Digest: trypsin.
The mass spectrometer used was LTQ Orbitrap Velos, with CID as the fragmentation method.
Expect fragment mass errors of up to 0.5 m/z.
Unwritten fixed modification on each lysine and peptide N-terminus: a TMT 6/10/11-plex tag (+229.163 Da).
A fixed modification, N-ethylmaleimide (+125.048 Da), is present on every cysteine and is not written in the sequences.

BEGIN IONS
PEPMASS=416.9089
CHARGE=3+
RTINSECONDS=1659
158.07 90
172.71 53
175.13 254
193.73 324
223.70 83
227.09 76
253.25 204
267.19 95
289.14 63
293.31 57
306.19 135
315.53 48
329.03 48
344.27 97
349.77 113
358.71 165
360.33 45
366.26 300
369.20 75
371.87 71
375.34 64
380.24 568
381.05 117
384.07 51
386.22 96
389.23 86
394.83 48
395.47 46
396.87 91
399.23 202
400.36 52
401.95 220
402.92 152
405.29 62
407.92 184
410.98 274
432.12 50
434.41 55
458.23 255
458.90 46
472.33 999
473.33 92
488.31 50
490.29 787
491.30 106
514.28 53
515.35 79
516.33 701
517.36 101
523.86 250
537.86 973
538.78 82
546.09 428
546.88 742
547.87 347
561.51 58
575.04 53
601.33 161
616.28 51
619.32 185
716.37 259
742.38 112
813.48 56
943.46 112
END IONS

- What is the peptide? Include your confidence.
  1. RFPEALMR 0.99

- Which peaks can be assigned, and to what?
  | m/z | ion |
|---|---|
| 158.07 | y1-17 |
| 175.13 | y1 |
| 193.73 | b1(2+) |
| 267.19 | b2(2+) |
| 289.14 | y2-17 |
| 306.19 | y2 |
| 349.77 | y6-18(2+) |
| 358.71 | y6(2+) |
| 380.24 | b4(2+) |
| 386.22 | b1 |
| 410.98 | p-18(3+) |
| 472.33 | b6(2+) |
| 490.29 | y4 |
| 491.30 | y4 13C |
| 515.35 | b2-18 |
| 516.33 | b2-17 |
| 517.36 | b2-17 13C |
| 537.86 | b7(2+) |
| 601.33 | y5-18 |
| 619.32 | y5 |
| 716.37 | y6 |
| 742.38 | b4-17 |
| 813.48 | b5-17 |
| 943.46 | b6 |

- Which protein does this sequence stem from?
  Lysosomal protective protein (Ctsa, P16675), residues 307 to 314.